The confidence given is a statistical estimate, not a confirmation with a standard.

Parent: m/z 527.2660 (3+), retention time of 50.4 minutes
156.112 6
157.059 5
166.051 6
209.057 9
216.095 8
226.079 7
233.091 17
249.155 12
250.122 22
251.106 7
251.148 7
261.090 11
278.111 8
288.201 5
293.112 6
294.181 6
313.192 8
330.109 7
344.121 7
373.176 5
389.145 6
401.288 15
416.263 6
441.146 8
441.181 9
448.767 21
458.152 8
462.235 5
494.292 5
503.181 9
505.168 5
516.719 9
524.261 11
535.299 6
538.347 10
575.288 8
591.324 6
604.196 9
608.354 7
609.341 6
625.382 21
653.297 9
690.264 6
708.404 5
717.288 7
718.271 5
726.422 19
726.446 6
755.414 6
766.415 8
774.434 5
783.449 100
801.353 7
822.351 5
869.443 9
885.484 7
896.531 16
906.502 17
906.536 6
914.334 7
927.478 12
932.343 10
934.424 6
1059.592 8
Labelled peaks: 288.20 = y2 +LR, 401.29 = y3 +L, 538.35 = y4 +H, 625.38 = y5 +S, 313.19 = y5(2+), 726.42 = y6 +T, 783.45 = y7 +G, 896.53 = y8 +L, 448.77 = y8(2+), 1059.59 = y9 +Y, 608.35 = y5-NH3, 708.40 = y6-H2O, 766.42 = y7-NH3, 226.08 = b2-H2O, 389.15 = b3-H2O, 503.18 = b4-H2O, 216.10 = a2, 251.15 = int HL, 278.11 = int NY
Ranked matches:
#1 ENYNYLGTSHLLR [confident, 99%]
PTMs: none
Molecular formula: C70H106N20O22
Explained intensity: 45%
Bonds covered: 8 of 12
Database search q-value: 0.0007
From protein: Cytochrome b-c1 complex subunit 2, mitochondrial (Uqcrc2, P32551)
Cleavage: one end was not made by the enzyme
Order not fixed by the main ion series: E1-N4, L12-R13

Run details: The sample was obtained from Rattus norvegicus. Peptides were generated by digestion with trypsin. The mass spectrometer used for acquisition was impact II.